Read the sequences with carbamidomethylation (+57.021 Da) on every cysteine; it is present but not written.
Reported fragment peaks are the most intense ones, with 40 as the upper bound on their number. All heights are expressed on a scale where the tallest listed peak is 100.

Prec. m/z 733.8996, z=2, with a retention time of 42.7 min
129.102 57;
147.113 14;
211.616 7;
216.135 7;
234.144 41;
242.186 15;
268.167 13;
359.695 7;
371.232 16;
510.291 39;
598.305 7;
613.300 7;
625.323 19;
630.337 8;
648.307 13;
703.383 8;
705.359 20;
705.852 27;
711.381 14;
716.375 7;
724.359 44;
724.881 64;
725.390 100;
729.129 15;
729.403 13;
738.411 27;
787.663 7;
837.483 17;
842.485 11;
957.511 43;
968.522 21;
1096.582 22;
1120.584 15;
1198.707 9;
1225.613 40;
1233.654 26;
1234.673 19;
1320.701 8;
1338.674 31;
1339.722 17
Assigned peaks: 147.113 [y1+], 234.144 [y2+], 510.291 [y4+], 625.323 [y5+], 738.411 [y6+], 837.483 [y7+], 968.522 [y8+], 1096.582 [y9+], 1225.613 [y10+], 613.300 [y10++], 1338.674 [y11+], 242.186 [b2+], 371.232 [b3+], 630.337 [b5+], 729.403 [b6+], 842.485 [b7+], 957.511 [b8+], 1120.584 [b9+], 1233.654 [b10+], 1320.701 [b11+], 129.102 [y1-H2O+], 216.135 [y2-H2O+], 711.381 [b6-H2O+], 724.881 [parent-H2O++], 725.390 [parent-NH3++]
Plausible peptides:
1) KIEQMVLDYISK (confidence 0.99)
Modified residues: none | Formula: C66H111N15O20S | Monoisotopic mass: 1465.7851 Da | Share of listed intensity explained: 76%

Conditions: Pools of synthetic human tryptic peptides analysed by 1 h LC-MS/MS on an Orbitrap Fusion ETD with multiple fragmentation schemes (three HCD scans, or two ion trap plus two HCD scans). The sample: run type: standard. The method of fragmentation was HCD. These are synthetic peptides, not a digest.